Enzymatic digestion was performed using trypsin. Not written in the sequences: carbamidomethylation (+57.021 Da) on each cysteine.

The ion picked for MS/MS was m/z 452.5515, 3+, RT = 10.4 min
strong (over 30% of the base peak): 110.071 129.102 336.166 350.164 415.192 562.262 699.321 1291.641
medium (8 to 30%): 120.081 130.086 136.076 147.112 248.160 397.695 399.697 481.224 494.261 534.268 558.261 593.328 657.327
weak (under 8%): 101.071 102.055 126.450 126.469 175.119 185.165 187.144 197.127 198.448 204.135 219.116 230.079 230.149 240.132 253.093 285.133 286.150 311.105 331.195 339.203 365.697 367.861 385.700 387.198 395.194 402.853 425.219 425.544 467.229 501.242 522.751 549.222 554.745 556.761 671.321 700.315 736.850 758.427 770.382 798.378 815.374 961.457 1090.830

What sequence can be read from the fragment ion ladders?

The precursor's neutral mass is 1354.633 Da, given m/z 452.5515 and charge 3+.

y ladder, starting at 19.018 for water plus a proton, read from the C-terminus:
y1 147.112: +128.094 = K
y2 248.160: +101.048 = T
y3 395.194: +147.034 = M(+15.99)
y4 558.261: +163.067 = Y
y5 657.327: +99.066 = V
The gap from the last y ion to the whole peptide (MH+) is 698.31, which corresponds to a stretch of undetermined residues

b ladder (N-terminus first), start = proton (1.007):
b2 286.150: +285.143 = tentatively E + R, or V + W, order unknown
b3 415.192: +129.042 = E
b4 562.262: +147.070 = F
b5 699.321: +137.059 = H
b6 798.378: +99.057 = V
b7 961.457: +163.079 = Y
Mass difference, last b ion to MH+ minus H2O: 376.17 = a stretch of undetermined residues

From these steps alone: [285.143 Da]EFHVYM(ox)TK.

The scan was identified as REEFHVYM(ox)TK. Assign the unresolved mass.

RE weighs 285.144, for the gap of 285.143.
Total: 1354.634 Da calculated, 1354.633 Da from the precursor.

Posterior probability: 0.99
Ions assigned:
110.07 H immonium
562.26 b4
350.16 b5²⁺
129.10 y1-H2O
699.32 b5
415.19 b3
558.26 y4
657.33 y5
399.70 b6²⁺
494.26 y4-CH4SO
534.27 a4
136.08 Y immonium
593.33 y5-CH4SO
147.11 y1
120.08 F immonium
130.09 y1-NH3
248.16 y2
481.22 b7²⁺
397.70 y6²⁺
387.20 a3
395.19 y3
285.13 internal FH
798.38 b6
331.20 y3-CH4SO
671.32 a5
961.46 b7
554.75 b8²⁺
230.15 y2-H2O
311.11 internal YM(ox)
365.70 y6-CH4SO²⁺
102.06 E immonium
286.15 b2